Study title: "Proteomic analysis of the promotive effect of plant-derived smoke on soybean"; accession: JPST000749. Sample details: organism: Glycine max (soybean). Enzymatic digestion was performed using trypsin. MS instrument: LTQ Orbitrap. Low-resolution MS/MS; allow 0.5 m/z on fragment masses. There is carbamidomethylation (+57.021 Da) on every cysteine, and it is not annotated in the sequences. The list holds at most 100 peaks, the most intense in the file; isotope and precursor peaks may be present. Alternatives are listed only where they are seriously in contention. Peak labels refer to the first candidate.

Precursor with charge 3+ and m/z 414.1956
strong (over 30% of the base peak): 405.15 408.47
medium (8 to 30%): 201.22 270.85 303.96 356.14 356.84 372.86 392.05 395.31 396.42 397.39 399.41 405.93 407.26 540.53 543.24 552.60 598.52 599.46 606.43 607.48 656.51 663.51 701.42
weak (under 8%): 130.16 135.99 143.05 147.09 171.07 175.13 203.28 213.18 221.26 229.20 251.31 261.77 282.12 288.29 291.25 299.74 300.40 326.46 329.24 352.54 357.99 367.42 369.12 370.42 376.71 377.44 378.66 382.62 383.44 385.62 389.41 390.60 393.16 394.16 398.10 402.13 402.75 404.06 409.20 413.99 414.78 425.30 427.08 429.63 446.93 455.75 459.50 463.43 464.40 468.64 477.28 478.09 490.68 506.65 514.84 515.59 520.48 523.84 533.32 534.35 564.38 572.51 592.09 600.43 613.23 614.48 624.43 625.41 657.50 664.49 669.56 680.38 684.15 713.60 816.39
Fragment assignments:
175.13: y1
288.29: y2
540.53: y4
270.85: y4++
552.60: y9++
701.42: b6
543.24: y9-H2O++
407.26: y3-H2O or b4-H2O
Possible peptides:
1) HGETFEDHIR (99%)
Theoretical neutral mass: 1239.5632 Da
Precursor mass error: +1.4 ppm
Share of listed intensity explained: 9%
Bonds covered: 4 of 9
Measured neutral mass: 1239.565 Da
Residues the ladder does not order: G2-E6, D7-H8